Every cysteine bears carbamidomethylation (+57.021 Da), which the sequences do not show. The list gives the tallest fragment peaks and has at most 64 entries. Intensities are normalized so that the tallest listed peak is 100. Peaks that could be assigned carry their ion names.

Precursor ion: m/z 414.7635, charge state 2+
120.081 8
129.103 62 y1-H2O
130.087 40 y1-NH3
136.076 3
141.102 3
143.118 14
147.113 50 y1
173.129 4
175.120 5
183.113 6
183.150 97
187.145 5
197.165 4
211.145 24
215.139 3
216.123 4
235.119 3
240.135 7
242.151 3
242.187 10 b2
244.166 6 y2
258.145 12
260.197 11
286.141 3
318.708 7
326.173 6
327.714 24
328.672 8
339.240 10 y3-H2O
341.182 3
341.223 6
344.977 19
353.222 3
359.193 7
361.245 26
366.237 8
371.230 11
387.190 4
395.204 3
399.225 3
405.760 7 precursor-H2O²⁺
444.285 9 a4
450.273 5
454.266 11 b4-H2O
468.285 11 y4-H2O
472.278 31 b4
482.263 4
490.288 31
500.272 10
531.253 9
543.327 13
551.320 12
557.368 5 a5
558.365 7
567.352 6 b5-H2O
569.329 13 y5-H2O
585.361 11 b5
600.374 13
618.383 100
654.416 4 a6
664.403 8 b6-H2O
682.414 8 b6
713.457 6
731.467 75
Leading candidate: KLTELPK, 25%; or LKETPLK, 10%; or KLTLEPK, 5%
Neutral mass: 827.512 Da

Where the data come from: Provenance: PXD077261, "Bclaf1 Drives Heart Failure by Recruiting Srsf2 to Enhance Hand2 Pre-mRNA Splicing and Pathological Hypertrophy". Material from Mus musculus was analysed. Sample conditions: extract: gel band, in-gel tryptic digest. The proteins were cleaved with trypsin. Mass spectrometer: Q Exactive. Fragmentation method: HCD.